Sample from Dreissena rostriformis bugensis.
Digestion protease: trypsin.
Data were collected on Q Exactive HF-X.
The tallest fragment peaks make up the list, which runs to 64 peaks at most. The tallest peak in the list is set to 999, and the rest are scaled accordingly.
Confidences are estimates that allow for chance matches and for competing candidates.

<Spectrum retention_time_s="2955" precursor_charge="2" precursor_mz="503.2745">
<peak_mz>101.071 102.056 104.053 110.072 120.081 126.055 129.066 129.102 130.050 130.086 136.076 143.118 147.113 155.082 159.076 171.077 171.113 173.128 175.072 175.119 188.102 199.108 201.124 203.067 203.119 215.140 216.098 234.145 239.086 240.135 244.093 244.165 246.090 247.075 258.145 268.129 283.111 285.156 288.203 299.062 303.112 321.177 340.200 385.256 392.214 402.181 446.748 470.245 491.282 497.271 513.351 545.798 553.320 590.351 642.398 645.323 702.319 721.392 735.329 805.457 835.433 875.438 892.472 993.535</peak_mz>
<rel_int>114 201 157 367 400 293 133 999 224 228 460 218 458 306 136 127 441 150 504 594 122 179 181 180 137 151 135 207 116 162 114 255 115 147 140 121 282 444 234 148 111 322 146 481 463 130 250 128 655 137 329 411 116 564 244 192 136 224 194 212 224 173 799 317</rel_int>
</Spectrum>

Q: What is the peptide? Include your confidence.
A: LGNMVVASSK, 99%

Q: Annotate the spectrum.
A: [(104.053, "immonium M"), (129.102, "y1-H2O"), (130.086, "y1-NH3"), (143.118, "a2"), (147.113, "y1"), (171.113, "b2"), (234.145, "y2"), (240.135, "internal VAS-H2O"), (258.145, "internal VAS"), (268.129, "b3-NH3"), (285.156, "b3"), (303.112, "internal GNM"), (321.177, "y3"), (392.214, "y4"), (402.181, "internal GNMV"), (491.282, "y5"), (590.351, "y6"), (721.392, "y7"), (835.433, "y8"), (875.438, "y9-NH3")]

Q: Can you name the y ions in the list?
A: y1, y2, y3, y4, y5, y6, y7 and y8.

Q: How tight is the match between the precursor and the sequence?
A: With a calculated m/z of 503.2735, the error comes to +2.0 ppm.